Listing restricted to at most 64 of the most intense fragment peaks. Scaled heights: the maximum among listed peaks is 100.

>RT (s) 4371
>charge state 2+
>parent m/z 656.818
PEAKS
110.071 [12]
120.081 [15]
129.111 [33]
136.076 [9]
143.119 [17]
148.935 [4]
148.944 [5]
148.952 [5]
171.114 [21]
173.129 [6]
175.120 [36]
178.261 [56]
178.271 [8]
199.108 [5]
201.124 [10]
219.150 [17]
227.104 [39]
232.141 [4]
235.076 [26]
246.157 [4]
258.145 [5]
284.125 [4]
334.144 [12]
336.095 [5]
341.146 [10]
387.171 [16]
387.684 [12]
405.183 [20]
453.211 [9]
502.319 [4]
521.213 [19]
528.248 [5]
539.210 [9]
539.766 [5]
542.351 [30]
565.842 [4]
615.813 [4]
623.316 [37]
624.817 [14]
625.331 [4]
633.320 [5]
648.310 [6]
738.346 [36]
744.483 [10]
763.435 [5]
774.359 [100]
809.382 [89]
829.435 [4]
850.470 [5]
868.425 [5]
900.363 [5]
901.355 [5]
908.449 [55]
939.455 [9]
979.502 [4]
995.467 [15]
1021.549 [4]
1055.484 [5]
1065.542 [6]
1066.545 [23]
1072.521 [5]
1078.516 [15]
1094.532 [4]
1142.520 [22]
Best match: VASM(+15.99)VADGLYDR
Certainty: confident
Share of listed intensity explained: 42%
Cleavages seen: 8 of 11
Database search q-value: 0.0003
Protein: Hydrolase protein (RHE_PE00063, Q2K056)
Peak assignments: 136.08: imm. Y, 143.12: a2, 171.11: b2, 175.12: y1, 258.15: b3, 334.14: int. SM(+15.99)V, 387.17: b4-H2O, 405.18: b4, 453.21: y3, 528.25: y9++, 623.32: y5, 624.82: parent-CH4SO++, 738.35: y6, 809.38: y7, 908.45: y8, 1055.48: y9, 1078.52: y10-CH4SO, 1142.52: y10

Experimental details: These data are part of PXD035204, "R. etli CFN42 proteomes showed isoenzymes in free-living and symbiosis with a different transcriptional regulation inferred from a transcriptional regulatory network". This sample is of Rhizobium etli CFN 42 origin. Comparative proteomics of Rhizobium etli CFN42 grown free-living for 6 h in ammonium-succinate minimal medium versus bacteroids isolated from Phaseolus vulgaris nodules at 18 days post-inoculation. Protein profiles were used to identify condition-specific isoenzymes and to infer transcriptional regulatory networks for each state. Cells lysed in urea/CHAPS, reduced, alkylated with IAA, ethanol-precipitated, lysines chemically acetylated, trypsin-digested, SDC removed; nano-LC-MS/MS on Orbitrap, MaxQuant label-free identification. Experimental condition: strain: CFN42; material: bacteroids from root nodules; setting: symbiosis with Phaseolus vulgaris; time: 18 days post-inoculation. Enzymatic digestion was performed using trypsin. The instrument in this experiment was LTQ; ions were fragmented by HCD.